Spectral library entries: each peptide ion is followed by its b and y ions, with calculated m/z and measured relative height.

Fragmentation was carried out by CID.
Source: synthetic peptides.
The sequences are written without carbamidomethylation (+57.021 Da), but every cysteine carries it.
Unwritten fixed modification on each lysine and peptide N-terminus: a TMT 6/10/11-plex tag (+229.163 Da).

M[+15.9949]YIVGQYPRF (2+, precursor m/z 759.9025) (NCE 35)
377.206[26] "b1"
419.240[32] "y3"
490.272[3] "y8(2+)"
540.269[24] "b2"
571.803[12] "y9(2+)"
582.303[29] "y4"
653.353[41] "b3"
677.363[100] "b9(2+)"
710.362[12] "y5"
752.421[35] "b4"
767.383[71] "y6"
809.443[9] "b5"
866.452[79] "y7"
937.501[38] "b6"
979.536[44] "y8"
1100.565[65] "b7"
1142.599[85] "y9"

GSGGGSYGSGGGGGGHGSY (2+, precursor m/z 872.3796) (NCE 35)
374.224[4] "b2"
431.245[2] "b3"
463.194[8] "y4"
488.267[4] "b4"
520.215[5] "y5"
545.288[3] "b5"
577.237[5] "y6"
600.239[2] "y14(2+)"
632.320[14] "b6"
634.258[8] "y7"
685.771[2] "y17(2+)"
691.279[11] "y8"
709.816[97] "b16(2+)"
729.287[10] "y18(2+)"
738.327[76] "b17(2+)"
748.301[14] "y9"
781.843[100] "b18(2+)"
795.383[25] "b7"
805.322[18] "y10"
852.405[14] "b8"
892.354[9] "y11"
939.437[15] "b9"
949.376[18] "y12"
996.458[12] "b10"
1053.480[13] "b11"
1110.501[15] "b12"
1112.439[5] "y13"
1167.523[17] "b13"
1199.471[3] "y14"
1224.544[18] "b14"
1256.493[1] "y15"
1281.566[49] "b15"
1313.514[3] "y16"
1370.536[1] "y17"
1418.625[2] "b16"
1457.568[3] "y18"

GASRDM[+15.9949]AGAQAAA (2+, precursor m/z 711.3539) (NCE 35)
287.192[3] "b1"
358.229[9] "b2"
360.188[2] "y4"
432.216[3] "b6(2+)"
445.261[1] "b3"
467.734[3] "b7(2+)"
488.246[8] "y6"
489.227[3] "y10(2+)"
496.245[3] "b8(2+)"
531.764[7] "b9(2+)"
559.283[6] "y7"
568.262[1] "y12(2+)"
595.793[43] "b10(2+)"
601.362[10] "b4"
631.311[52] "b11(2+)"
666.830[100] "b12(2+)"
716.389[14] "b5"
821.346[2] "y9"
863.424[2] "b6"
934.461[4] "b7"
977.447[1] "y10"
991.483[2] "b8"
1062.520[4] "b9"
1064.479[2] "y11"
1190.578[2] "b10"

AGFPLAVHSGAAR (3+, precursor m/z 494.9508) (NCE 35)
175.119[4] "y1"
299.656[57] "y6(2+)"
317.193[2] "y3"
349.191[19] "y7(2+)"
358.229[26] "b2"
374.215[35] "y4"
384.709[20] "y8(2+)"
441.251[2] "y9(2+)"
461.247[100] "y5"
489.778[4] "y10(2+)"
505.297[41] "b3"
511.803[35] "b8(2+)"
555.319[35] "b9(2+)"
563.312[1] "y11(2+)"
583.830[5] "b10(2+)"
591.823[3] "y12(2+)"
598.306[83] "y6"
602.350[5] "b4"
619.348[5] "b11(2+)"
654.867[13] "b12(2+)"
697.374[22] "y7"
715.434[34] "b5"
768.411[18] "y8"
786.471[52] "b6"
881.495[1] "y9"
885.540[58] "b7"
978.548[1] "y10"

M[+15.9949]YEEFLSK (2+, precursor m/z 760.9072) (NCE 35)
376.276[50] "y1"
377.206[34] "b1"
426.755[1] "y5(2+)"
463.308[57] "y2"
491.276[2] "y6(2+)"
540.269[10] "b2"
572.808[5] "y7(2+)"
576.392[38] "y3"
669.312[39] "b3"
723.460[100] "y4"
798.354[32] "b4"
852.503[43] "y5"
945.423[19] "b5"
981.545[28] "y6"
1058.507[29] "b6"
1144.609[50] "y7"
1145.539[49] "b7"

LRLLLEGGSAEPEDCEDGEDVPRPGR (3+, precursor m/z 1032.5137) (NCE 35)
329.193[2] "y3"
341.211[8] "y6(2+)"
343.254[2] "b1"
398.725[2] "y7(2+)"
491.757[19] "y9(2+)"
499.355[2] "b2"
549.270[3] "y10(2+)"
582.347[5] "y5"
612.439[2] "b3"
620.385[3] "b10(2+)"
681.415[11] "y6"
684.906[11] "b11(2+)"
693.807[11] "y12(2+)"
725.523[3] "b4"
733.432[5] "b12(2+)"
751.320[3] "y13(2+)"
796.442[3] "y7"
797.954[3] "b13(2+)"
815.842[3] "y14(2+)"
838.608[3] "b5"
855.467[11] "b14(2+)"
864.368[14] "y15(2+)"
925.485[13] "y8"
928.889[5] "y16(2+)"
935.483[3] "b15(2+)"
964.408[10] "y17(2+)"
967.650[19] "b6"
982.506[21] "y9"
1000.004[100] "b16(2+)"
1007.924[16] "y18(2+)"
1024.672[3] "b7"
1057.517[14] "b17(2+)"
1064.945[5] "y20(2+)"
1081.693[3] "b8"
1086.028[3] "b18(2+)"
1097.533[3] "y10"
1129.467[3] "y21(2+)"
1150.549[6] "b19(2+)"
1168.725[3] "b9"
1186.009[3] "y22(2+)"
1208.063[22] "b20(2+)"
1226.576[2] "y11"
1239.762[3] "b10"
1242.551[3] "y23(2+)"
1257.597[5] "b21(2+)"
1299.093[3] "y24(2+)"
1306.123[2] "b22(2+)"
1368.805[16] "b11"
1377.143[3] "y25(2+)"
1386.607[2] "y12"
1432.700[5] "b24(2+)"
1461.211[6] "b25(2+)"
1465.858[2] "b12"
1594.900[3] "b13"
1709.927[11] "b14"

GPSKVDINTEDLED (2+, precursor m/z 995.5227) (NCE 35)
578.361[4] "b7(2+)"
635.382[8] "b8(2+)"
685.906[3] "b9(2+)"
721.289[3] "y6"
750.427[18] "b10(2+)"
760.388[2] "y11(2+)"
807.941[100] "b11(2+)"
828.534[3] "b4"
835.332[1] "y7"
852.430[2] "y13(2+)"
864.483[28] "b12(2+)"
927.603[5] "b5"
929.004[53] "b13(2+)"
948.416[3] "y8"
1042.630[17] "b6"
1155.714[3] "b7"
1269.757[2] "b8"

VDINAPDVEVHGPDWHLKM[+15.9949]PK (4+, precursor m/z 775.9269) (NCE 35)
376.276[5] "y1"
444.266[20] "b2"
473.328[20] "y2"
489.315[10] "y4(2+)"
545.857[10] "y5(2+)"
557.350[10] "b3"
561.653[30] "y10(3+)"
607.340[80] "y11(3+)"
614.386[10] "y6(2+)"
620.364[10] "y3"
671.393[15] "b4"
683.377[10] "y13(3+)"
707.426[55] "y7(2+)"
708.695[50] "b17(3+)"
709.878[75] "b11(2+)"
716.399[100] "y14(3+)"
738.388[70] "b12(2+)"
742.430[70] "b5"
754.742[15] "y15(3+)"
787.093[10] "y16(3+)"
810.772[45] "y17(3+)"
813.466[35] "y9(2+)"
827.781[15] "b18(3+)"
841.976[80] "y10(2+)"
844.428[85] "b14(2+)"
876.793[20] "b19(3+)"
886.481[15] "y19(3+)"
910.506[85] "y11(2+)"
924.823[10] "y20(3+)"
937.468[5] "b15(2+)"
954.509[55] "b7"
960.040[20] "y12(2+)"
977.622[5] "y4"
1005.997[10] "b16(2+)"
1024.561[10] "y13(2+)"
1053.578[10] "b8"
1062.539[5] "b17(2+)"
1182.620[35] "b9"
1281.689[40] "b10"

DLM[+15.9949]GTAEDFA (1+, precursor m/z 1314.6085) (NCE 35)
458.281[10] "b2"
605.317[8] "b3"
662.338[4] "b4"
763.386[10] "b5"
834.423[12] "b6"
963.465[26] "b7"
970.419[6] "y9"
1078.492[100] "b8"
1225.561[42] "b9"

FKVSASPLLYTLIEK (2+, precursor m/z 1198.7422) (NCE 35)
376.276[41] "y1"
377.239[15] "b1"
505.318[29] "y2"
588.363[3] "b7(2+)"
611.386[1] "y8(2+)"
618.402[47] "y3"
644.905[33] "b8(2+)"
659.913[6] "y9(2+)"
701.447[69] "b9(2+)"
731.486[22] "y4"
734.497[75] "b2"
738.947[3] "y11(2+)"
782.463[41] "y12(2+)"
831.998[5] "y13(2+)"
832.534[34] "y5"
833.565[90] "b3"
890.045[2] "b12(2+)"
920.597[38] "b4"
946.587[7] "b13(2+)"
991.634[60] "b5"
995.597[51] "y6"
1010.627[44] "y14(2+)"
1011.108[7] "b14(2+)"
1078.666[76] "b6"
1108.682[34] "y7"
1175.719[29] "b7"
1221.766[4] "y8"
1288.803[20] "b8"
1318.818[100] "y9"
1401.887[39] "b9"
1405.850[46] "y10"
1476.887[32] "y11"
1563.920[62] "y12"
1564.950[68] "b10"
1662.988[25] "y13"
1665.998[23] "b11"
1779.082[25] "b12"
1892.166[32] "b13"

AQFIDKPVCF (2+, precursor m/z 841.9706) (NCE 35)
301.207[6] "b1"
326.117[3] "y2"
429.266[10] "b2"
522.238[5] "y4"
554.307[5] "y7(2+)"
576.334[13] "b3"
581.355[29] "b6(2+)"
629.882[3] "b7(2+)"
679.416[24] "b8(2+)"
689.418[12] "b4"
691.871[2] "y9(2+)"
759.431[28] "b9(2+)"
804.445[100] "b5"
879.496[90] "y5"
994.523[14] "y6"
1107.607[9] "y7"
1161.703[14] "b6"
1254.675[9] "y8"
1357.824[2] "b8"
1382.734[4] "y9"

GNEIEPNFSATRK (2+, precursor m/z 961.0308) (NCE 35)
287.192[1] "b1"
376.276[11] "y1"
401.235[8] "b2"
530.277[39] "b3"
532.377[2] "y2"
575.333[12] "y8(2+)"
633.424[3] "y3"
639.854[2] "y9(2+)"
643.361[23] "b4"
696.396[6] "y10(2+)"
704.462[4] "y4"
760.917[2] "y11(2+)"
772.404[67] "b5"
773.397[29] "b12(2+)"
791.494[7] "y5"
817.939[2] "y12(2+)"
869.457[2] "b6"
938.562[15] "y6"
983.500[5] "b7"
1052.605[2] "y7"
1130.568[4] "b8"
1149.658[100] "y8"
1217.600[3] "b9"
1278.700[19] "y9"
1288.637[3] "b10"
1389.685[2] "b11"
1391.784[15] "y10"
1520.827[3] "y11"
1545.786[6] "b12"
1634.870[2] "y12"